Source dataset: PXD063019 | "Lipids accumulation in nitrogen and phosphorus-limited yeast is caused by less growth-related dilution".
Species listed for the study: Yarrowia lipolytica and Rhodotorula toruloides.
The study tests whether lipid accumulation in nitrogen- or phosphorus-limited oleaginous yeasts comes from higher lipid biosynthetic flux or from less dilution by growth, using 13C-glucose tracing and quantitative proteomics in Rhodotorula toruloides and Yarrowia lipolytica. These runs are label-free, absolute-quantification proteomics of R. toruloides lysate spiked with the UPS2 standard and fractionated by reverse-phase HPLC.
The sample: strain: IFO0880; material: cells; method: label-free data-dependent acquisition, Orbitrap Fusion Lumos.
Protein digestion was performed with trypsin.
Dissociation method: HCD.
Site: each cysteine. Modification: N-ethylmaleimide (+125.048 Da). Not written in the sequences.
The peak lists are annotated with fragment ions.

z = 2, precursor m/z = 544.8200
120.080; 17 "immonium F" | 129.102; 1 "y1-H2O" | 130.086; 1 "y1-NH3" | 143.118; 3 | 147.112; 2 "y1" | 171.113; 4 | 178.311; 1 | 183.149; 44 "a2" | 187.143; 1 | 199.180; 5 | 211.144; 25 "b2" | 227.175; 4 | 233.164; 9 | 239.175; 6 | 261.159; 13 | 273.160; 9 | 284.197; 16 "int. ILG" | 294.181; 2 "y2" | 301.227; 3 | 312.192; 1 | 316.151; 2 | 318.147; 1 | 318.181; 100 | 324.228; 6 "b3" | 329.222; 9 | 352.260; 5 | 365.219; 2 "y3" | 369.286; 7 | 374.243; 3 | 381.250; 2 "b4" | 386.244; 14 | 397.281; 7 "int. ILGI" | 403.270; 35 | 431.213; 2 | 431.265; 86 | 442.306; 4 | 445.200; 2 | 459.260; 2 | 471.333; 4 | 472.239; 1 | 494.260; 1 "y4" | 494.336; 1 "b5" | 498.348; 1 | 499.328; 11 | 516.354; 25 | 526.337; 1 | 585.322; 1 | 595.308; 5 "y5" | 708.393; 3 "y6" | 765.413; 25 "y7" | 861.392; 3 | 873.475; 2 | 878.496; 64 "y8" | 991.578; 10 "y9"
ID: PILGITEAFK
Posterior probability: 99%
Modified residues: none
Chemical formula: C52H85N11O14
Calculated monoisotopic mass: 1087.6277 Da
Matched intensity: 38%
Bond coverage: 9 of 9
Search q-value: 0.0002
Precursor neutral mass: 1087.625 Da
Specificity: one end was not made by the enzyme
Stretches of unproven order: none